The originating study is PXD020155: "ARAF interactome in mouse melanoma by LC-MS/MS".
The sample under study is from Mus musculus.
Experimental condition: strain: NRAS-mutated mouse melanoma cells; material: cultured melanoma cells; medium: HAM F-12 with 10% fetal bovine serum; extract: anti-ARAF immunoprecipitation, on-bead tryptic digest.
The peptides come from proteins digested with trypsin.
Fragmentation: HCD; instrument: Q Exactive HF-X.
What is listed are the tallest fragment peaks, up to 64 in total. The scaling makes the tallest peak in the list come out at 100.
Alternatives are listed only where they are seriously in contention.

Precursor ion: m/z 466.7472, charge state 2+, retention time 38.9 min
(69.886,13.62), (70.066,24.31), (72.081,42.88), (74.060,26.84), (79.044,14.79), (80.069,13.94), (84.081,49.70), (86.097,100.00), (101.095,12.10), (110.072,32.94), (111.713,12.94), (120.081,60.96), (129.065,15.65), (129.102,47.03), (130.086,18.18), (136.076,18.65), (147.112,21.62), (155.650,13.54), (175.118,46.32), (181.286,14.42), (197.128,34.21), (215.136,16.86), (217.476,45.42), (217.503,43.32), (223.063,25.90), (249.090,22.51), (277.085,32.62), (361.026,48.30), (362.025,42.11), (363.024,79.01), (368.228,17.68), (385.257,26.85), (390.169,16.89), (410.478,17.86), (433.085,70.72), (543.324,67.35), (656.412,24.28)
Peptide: M[+15.9949]ELGTPLR (98%)
Mods: oxidation on M1; Calculated mass: 931.4797 Da; Precursor error: +0.2 ppm; Share of listed intensity explained: 33%; Neutral mass: 931.480 Da; Order not fixed by the main ion series: M1-E2, G4-T5, P6-L7
Peak assignments:
m/z 175.118: y1
m/z 385.257: y3
m/z 543.324: y5
m/z 656.412: y6
m/z 277.085: b2
m/z 390.169: b3
m/z 368.228: y3-NH3
m/z 249.090: a2
m/z 70.066: P immonium
m/z 74.060: T immonium
m/z 86.097: L/I immonium